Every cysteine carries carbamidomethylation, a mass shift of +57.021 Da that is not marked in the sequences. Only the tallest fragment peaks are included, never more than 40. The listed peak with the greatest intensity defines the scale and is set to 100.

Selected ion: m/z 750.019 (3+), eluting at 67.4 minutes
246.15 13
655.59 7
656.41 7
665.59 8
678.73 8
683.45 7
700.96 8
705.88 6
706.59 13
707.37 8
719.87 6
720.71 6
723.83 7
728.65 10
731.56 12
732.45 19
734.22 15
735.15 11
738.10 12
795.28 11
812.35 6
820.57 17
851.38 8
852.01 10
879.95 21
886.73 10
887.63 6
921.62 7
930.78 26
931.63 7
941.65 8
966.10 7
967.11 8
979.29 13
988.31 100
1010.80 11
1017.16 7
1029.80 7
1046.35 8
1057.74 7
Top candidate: CLDSALTMAATGDVNPFLSSR plus a sodium ion in place of a proton (+21.982 Da), site not determined [low]
Peaks accounted for:
246.15 13 a2
655.59 7 ?
656.41 7 b13-H2O(2+)
665.59 8 b13(2+)
678.73 8 y13(2+)
683.45 7 ?
700.96 8 ?
705.88 6 b14-H2O(2+)
706.59 13 ?
707.37 8 ?
719.87 6 ?
720.71 6 ?
723.83 7 ?
728.65 10 ?
731.56 12 ?
732.45 19 ?
734.22 15 ?
735.15 11 ?
738.10 12 ?
795.28 11 y15(2+)
812.35 6 ?
820.57 17 y7 or b16(2+)
851.38 8 y16(2+)
852.01 10 ?
879.95 21 ?
886.73 10 y17(2+)
887.63 6 ?
921.62 7 y18-H2O(2+)
930.78 26 y18(2+)
931.63 7 ?
941.65 8 b18-H2O(2+)
966.10 7 ?
967.11 8 ?
979.29 13 ?
988.31 100 y19(2+)
1010.80 11 ?
1017.16 7 ?
1029.80 7 ?
1046.35 8 ?
1057.74 7 ?

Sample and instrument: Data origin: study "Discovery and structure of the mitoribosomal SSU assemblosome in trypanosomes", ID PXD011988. Biological source: Trypanosoma brucei brucei TREU927. Sample details: strain: TREU927; material: affinity-purified mitoribosomal small subunit assembly intermediate. The protease here was trypsin. Spectra were acquired on LTQ Orbitrap Elite. The fragment scans are low resolution (about ±0.5 m/z).